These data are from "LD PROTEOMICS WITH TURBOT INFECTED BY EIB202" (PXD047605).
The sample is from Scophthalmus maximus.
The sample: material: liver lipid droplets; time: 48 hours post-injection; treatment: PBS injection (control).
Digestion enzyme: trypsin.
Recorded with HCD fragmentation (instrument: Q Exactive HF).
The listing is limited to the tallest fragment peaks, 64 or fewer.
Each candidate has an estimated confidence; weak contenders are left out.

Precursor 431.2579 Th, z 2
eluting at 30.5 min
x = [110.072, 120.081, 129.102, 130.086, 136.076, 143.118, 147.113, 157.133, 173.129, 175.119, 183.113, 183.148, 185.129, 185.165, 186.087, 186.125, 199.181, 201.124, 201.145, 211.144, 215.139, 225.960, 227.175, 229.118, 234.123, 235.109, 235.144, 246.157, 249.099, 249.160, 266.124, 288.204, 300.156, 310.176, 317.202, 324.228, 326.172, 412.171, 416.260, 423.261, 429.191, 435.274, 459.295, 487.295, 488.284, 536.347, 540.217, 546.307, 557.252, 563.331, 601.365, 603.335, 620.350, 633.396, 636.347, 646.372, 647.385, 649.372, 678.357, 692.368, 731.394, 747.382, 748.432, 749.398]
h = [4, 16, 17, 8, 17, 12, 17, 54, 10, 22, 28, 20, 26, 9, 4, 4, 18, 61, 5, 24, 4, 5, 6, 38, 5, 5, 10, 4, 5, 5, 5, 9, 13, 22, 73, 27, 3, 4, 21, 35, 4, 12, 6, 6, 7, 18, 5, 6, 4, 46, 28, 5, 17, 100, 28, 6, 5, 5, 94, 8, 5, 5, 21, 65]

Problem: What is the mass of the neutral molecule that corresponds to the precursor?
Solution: 860.501 Da, i.e. (m/z − 1.00728) × 2.

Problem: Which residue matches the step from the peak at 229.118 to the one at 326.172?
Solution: The spacing comes out at 97.054. That corresponds to proline (P), residue mass 97.053.

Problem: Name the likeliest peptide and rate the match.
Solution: LDPILYK (confident)

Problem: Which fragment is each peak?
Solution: y5 633.396 | y5 2+ 317.202 | a2 201.124 | b2 229.118 | y3 423.261 | int PIL 324.228 | y2 310.176 | y6 748.432 | y4 536.347 | y1 147.113 | y1-H2O 129.102 | immonium Y 136.076 | y1-NH3 130.086 | int PILY 487.295 | y6-NH3 731.394 | b3 326.172
Another precursor seems to contribute: QHYQLGQFLR [z=3] - y1 175.119 | b2 266.124 | y2 288.204 | b3 429.191 | y3 435.274 | y4 563.331 | y5 620.350